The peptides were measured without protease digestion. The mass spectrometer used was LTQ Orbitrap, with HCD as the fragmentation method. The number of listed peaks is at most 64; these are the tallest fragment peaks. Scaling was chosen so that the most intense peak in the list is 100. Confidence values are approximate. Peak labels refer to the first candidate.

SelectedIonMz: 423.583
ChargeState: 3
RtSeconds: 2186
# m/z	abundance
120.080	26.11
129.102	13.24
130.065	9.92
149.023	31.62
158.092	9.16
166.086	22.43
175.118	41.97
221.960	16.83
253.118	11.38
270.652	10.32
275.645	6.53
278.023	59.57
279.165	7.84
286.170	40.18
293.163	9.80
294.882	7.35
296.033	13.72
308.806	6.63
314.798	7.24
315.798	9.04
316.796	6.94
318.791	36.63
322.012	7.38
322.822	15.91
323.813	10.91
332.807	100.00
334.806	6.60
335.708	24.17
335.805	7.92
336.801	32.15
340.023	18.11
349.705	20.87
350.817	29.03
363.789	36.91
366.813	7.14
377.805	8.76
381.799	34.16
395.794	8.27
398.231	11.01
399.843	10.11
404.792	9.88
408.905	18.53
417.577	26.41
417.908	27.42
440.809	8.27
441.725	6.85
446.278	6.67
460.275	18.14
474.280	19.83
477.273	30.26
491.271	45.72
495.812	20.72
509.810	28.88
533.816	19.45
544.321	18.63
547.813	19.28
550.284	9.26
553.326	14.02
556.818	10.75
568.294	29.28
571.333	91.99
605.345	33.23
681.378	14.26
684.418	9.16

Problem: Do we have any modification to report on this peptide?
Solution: No, none.

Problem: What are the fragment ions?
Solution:
ion	m/z
y1	175.118
y3	474.280
y4	571.333
y4 2+	286.170
y5	684.418
y9 2+	556.818
b5 2+	293.163
b6 2+	349.705
b7 2+	398.231
b8 2+	491.271
b9 2+	547.813
y1-NH3	158.092
y4-H2O	553.326
b5-NH3	568.294
b6-NH3	681.378
precursor-H2O 3+	417.577
precursor-NH3 3+	417.908

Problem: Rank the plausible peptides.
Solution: RRNGTLPWLR, 0.99

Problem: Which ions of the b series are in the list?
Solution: b5, b6, b7, b8 and b9.